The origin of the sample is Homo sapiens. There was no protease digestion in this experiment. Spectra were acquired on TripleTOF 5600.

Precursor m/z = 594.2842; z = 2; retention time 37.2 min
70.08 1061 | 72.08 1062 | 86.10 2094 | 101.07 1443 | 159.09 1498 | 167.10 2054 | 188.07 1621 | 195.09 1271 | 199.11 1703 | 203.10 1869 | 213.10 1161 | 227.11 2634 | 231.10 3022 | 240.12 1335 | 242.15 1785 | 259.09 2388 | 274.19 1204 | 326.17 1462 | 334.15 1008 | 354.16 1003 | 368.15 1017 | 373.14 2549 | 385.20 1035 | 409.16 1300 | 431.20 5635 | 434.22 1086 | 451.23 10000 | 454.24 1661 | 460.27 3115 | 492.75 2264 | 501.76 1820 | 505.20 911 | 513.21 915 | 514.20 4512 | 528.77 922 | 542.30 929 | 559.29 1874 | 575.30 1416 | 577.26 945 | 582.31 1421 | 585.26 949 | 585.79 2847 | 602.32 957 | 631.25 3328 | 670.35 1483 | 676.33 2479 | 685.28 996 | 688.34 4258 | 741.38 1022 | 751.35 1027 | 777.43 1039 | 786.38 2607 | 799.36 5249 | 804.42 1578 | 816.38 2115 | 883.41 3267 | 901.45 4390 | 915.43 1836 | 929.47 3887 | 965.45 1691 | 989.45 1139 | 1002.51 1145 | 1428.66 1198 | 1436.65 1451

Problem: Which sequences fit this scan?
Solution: EELQEKPEW
Estimated confidence: 99%

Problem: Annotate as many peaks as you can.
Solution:
86.10 → immonium L/I
159.09 → immonium W
231.10 → a2
259.09 → b2
354.16 → b3-H2O
431.20 → y3
559.29 → y4
688.34 → y5
799.36 → y6-NH3
816.38 → y6
929.47 → y7
965.45 → b8-H2O
Likely also present: GETPQTDVRW [z=2] - y3 460.27, y4 575.30, y7 901.45, y8 1002.51